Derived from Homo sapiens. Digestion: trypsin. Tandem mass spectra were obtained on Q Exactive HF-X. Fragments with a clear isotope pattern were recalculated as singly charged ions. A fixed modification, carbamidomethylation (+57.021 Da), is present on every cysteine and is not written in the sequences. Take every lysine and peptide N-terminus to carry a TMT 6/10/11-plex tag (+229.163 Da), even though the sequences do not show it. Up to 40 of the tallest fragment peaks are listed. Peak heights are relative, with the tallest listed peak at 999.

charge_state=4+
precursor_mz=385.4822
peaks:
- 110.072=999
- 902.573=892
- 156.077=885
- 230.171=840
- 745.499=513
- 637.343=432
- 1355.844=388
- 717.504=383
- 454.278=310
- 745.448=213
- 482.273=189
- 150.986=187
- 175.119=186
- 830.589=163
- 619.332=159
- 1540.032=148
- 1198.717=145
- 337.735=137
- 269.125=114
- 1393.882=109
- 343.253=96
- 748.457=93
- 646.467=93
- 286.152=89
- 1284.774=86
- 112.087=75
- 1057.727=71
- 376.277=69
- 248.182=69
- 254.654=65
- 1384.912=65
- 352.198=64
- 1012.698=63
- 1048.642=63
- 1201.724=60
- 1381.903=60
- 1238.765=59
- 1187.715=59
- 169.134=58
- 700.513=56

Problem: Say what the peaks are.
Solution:
156.08: y1
352.20: y3
254.65: y4(2+)
637.34: y5
343.25: b1
700.51: b2
902.57: b4
1187.72: b6
1284.77: b7
619.33: y5-H2O
286.15: int(ER)
482.27: int(ERPV)
110.07: Imm-H
112.09: Imm-R-NH3
230.17: intact tag

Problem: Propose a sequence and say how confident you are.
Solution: LKSDERPVH
Probability correct: 99%

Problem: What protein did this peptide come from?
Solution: E3 ubiquitin-protein ligase TRIM33 (TRIM33, Q9UPN9), residues 1117 to 1125.

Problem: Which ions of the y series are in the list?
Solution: y1, y3, y4 and y5.

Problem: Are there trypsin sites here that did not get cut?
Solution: Uncut after K2; total 1.